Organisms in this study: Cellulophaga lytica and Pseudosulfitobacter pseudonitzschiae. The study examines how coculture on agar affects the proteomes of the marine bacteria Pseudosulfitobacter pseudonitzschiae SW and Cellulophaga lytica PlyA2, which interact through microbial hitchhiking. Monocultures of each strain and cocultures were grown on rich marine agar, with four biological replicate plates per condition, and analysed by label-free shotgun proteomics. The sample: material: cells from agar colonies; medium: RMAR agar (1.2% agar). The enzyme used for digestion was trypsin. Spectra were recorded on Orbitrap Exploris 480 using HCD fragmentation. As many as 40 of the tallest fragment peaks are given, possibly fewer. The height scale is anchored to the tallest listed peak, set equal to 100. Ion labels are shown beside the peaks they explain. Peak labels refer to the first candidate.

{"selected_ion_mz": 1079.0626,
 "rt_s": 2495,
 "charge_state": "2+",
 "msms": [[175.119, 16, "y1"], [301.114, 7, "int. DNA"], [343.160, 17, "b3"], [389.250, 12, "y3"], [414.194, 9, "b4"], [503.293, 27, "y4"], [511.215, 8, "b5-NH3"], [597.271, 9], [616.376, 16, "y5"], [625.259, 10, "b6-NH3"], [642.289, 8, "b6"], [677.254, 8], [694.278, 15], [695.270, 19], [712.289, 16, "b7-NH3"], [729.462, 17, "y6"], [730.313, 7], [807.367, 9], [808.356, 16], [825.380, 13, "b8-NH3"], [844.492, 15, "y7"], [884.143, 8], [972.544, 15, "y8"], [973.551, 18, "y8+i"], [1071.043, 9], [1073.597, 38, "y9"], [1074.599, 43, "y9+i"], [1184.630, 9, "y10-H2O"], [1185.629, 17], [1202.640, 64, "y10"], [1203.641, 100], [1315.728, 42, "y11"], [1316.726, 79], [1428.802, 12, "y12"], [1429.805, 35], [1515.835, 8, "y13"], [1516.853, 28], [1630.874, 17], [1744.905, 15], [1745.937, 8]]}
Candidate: IDNANNSLIETQDLLNTIR (confident, 99%)
Intensity explained: 53%
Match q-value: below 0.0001
Protein: Anti-sigma K factor RskA C-terminal domain-containing protein (Celly_2525, F0RI61)
Position in protein: 134-152
Taxon: Cellulophaga lytica
Measured neutral mass: 2156.111 Da
Stretches of unproven order: I1-N3, T17-I18